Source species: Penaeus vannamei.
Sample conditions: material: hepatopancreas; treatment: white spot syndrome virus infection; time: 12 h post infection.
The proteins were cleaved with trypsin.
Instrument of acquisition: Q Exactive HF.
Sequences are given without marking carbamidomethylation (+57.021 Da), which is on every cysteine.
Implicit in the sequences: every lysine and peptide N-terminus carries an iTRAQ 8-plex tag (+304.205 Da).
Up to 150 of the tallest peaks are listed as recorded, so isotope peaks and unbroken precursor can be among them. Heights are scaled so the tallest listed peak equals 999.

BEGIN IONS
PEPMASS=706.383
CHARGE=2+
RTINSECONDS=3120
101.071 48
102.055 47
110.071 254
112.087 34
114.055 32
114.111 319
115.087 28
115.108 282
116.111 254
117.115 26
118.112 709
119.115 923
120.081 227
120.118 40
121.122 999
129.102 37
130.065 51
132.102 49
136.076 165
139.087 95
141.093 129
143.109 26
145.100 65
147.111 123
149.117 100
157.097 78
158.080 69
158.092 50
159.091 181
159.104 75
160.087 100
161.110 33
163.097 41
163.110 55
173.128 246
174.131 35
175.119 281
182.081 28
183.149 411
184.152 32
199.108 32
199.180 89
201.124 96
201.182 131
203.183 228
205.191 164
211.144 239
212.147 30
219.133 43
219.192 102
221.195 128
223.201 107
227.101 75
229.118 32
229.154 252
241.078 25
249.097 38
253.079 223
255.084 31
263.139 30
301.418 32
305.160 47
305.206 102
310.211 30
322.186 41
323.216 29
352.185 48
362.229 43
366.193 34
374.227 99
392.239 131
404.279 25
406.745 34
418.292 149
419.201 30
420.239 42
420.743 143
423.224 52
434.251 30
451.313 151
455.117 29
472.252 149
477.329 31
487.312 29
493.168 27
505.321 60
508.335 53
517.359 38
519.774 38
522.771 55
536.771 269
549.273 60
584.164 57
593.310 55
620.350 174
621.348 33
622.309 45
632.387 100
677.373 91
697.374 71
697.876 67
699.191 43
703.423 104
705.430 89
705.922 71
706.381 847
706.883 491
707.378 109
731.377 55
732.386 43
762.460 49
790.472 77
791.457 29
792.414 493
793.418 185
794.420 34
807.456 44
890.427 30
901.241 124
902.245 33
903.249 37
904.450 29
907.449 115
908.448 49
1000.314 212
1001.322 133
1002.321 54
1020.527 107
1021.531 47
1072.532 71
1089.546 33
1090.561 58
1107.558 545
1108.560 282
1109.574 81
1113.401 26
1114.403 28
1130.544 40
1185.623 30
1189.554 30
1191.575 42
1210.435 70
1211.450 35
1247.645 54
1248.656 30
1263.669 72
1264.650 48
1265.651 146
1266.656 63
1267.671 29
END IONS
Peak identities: 112.087 = immonium R-NH3, 114.111 = reporter ion, 115.108 = reporter ion, 116.111 = reporter ion, 117.115 = reporter ion, 118.112 = reporter ion, 119.115 = reporter ion, 120.118 = reporter ion, 121.122 = reporter ion, 158.092 = y1-NH3, 159.091 = immonium W, 175.119 = y1, 305.160 = y2-NH3, 322.186 = y2, 392.239 = b1, 419.201 = y3-NH3, 477.329 = a2, 487.312 = b2-H2O, 505.321 = b2, 620.350 = b3, 621.348 = b3 iso1, 622.309 = y4, 677.373 = b4, 697.374 = precursor-H2O++, 697.876 = precursor-H2O++ iso1, 706.381 = precursor++, 706.883 = precursor++ iso1, 762.460 = a5, 790.472 = b5, 792.414 = y6, 793.418 = y6 iso1, 794.420 = y6 iso2, 890.427 = y7-NH3, 907.449 = y7, 908.448 = y7 iso1, 1020.527 = y8, 1021.531 = y8 iso1, 1090.561 = b7
Ranked matches:
1. SLDGLWNFR (0.99)
PTMs: only the fixed ones; Elemental formula: C58[13C]7H98N17[15N]O17; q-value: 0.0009